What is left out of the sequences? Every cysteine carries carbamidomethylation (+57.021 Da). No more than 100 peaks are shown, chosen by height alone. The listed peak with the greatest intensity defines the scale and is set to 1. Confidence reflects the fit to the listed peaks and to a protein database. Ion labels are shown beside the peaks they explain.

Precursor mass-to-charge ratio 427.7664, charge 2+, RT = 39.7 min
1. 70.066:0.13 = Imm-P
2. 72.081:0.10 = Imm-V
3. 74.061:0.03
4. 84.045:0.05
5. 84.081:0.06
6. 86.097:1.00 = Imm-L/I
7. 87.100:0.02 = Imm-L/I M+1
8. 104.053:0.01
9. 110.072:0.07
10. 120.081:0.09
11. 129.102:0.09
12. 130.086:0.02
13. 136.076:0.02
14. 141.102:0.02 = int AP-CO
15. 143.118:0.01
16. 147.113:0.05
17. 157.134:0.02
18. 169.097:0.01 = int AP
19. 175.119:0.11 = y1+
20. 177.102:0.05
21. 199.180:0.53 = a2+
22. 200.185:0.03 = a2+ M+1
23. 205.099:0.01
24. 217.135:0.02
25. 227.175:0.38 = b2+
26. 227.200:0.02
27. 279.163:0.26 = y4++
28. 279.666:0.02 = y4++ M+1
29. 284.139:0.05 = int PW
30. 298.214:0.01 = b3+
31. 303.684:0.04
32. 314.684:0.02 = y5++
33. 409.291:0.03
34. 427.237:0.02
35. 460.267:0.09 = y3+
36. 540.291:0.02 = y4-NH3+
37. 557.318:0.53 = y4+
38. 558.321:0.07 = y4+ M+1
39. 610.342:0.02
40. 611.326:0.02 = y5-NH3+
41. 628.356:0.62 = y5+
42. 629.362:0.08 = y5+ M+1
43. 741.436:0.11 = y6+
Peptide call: LLAPWVR
Estimated probability: 98%
Next best: n/a
Modified residues: none | Formula: C42H67N11O8 | Calculated monoisotopic mass: 853.5174 Da | Precursor error: +1.0 ppm | Matched intensity: 85% | Bonds covered: 5 of 6 | Measured neutral mass: 853.518 Da | Order not fixed by the main ion series: W5-V6

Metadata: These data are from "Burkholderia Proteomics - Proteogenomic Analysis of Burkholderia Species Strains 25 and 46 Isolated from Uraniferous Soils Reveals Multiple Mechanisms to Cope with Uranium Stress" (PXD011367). Material from Burkholderia sp. H5.7(2011) was analysed. Cleaved with trypsin. Instrument: Q Exactive.